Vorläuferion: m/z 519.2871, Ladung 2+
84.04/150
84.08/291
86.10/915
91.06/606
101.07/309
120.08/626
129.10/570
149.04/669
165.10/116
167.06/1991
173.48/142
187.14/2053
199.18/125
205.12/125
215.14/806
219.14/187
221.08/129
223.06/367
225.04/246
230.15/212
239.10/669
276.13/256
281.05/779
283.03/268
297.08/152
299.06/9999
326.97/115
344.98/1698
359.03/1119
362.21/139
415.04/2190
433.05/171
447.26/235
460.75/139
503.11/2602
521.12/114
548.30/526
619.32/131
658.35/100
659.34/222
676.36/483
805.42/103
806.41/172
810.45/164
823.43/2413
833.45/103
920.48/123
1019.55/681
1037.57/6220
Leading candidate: TLFQTKNSV
Estimated probability: 0.99
Alternative assignments: none
Modified residues: none; Theoretical neutral mass: 1036.5553 Da; Precursor error: +4.2 ppm; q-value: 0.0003; Protein match: CTP synthase 1 (CTPS1, P17812); Species: Homo sapiens; Measured neutral mass: 1036.560 Da; Residues whose order the peaks leave open: T1-L2, K6-N7
Fragment assignments: 1037.57 p; 823.43 y7; 187.14 a2; 86.10 immonium L/I; 215.14 b2; 120.08 immonium F; 548.30 y5; 676.36 y6; 101.07 immonium Q; 84.08 immonium K-NH3; 447.26 y4; 659.34 y6-NH3; 806.41 y7-NH3; 84.04 immonium Q-NH3; 362.21 b3; 460.75 b8^2; 205.12 y2; 920.48 b8; 833.45 b7; 805.42 y7-H2O; 658.35 y6-H2O

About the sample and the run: Organism(s): Homo sapiens. Digestion enzyme: none used. Mass spectrometer: Orbitrap Fusion.